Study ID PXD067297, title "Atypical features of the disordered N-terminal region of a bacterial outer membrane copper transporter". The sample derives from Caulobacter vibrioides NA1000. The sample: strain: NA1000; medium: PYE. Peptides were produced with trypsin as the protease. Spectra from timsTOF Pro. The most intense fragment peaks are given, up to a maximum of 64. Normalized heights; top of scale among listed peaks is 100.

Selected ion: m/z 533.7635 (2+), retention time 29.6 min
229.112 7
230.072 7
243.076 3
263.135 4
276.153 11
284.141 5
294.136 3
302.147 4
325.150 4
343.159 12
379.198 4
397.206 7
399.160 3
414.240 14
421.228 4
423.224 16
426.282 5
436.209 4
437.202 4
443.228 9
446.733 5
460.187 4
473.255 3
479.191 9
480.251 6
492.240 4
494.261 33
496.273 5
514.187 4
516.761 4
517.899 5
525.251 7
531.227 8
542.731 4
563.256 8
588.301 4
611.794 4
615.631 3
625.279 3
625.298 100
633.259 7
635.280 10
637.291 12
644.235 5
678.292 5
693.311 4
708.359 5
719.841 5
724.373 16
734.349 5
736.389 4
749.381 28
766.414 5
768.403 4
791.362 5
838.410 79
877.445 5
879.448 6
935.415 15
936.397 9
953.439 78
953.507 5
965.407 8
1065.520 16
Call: IDNVMAFEK (0.99)
Mods: none
Chemical formula: C47H75N11O15S
Precursor mass error: -3.8 ppm
Matched intensity: 58%
Bond coverage: 7 of 8
From protein: Ubiquinone biosynthesis protein COQ9 (CCNA_03405, A0A0H3CD66)
Residues: 192-200
Explained peaks:
229.112 7 ?
230.072 7 ?
243.076 3 ?
263.135 4 ?
276.153 11 y2
284.141 5 ?
294.136 3 ?
302.147 4 ?
325.150 4 b3-H2O
343.159 12 b3
379.198 4 ?
397.206 7 ?
399.160 3 ?
414.240 14 ?
421.228 4 ?
423.224 16 y3
426.282 5 ?
436.209 4 ?
437.202 4 ?
443.228 9 ?
446.733 5 ?
460.187 4 int DNVM
473.255 3 ?
479.191 9 int MAFE
480.251 6 ?
492.240 4 ?
494.261 33 y4
496.273 5 ?
514.187 4 ?
516.761 4 ?
517.899 5 ?
525.251 7 p-NH3^2
531.227 8 ?
542.731 4 ?
563.256 8 ?
588.301 4 ?
611.794 4 ?
615.631 3 ?
625.279 3 ?
625.298 100 y5
633.259 7 ?
635.280 10 ?
637.291 12 ?
644.235 5 ?
678.292 5 ?
693.311 4 ?
708.359 5 ?
719.841 5 ?
724.373 16 y6
734.349 5 ?
736.389 4 ?
749.381 28 ?
766.414 5 ?
768.403 4 ?
791.362 5 b7
838.410 79 y7
877.445 5 ?
879.448 6 ?
935.415 15 y8-H2O
936.397 9 y8-NH3
953.439 78 y8
953.507 5 ?
965.407 8 ?
1065.520 16 ?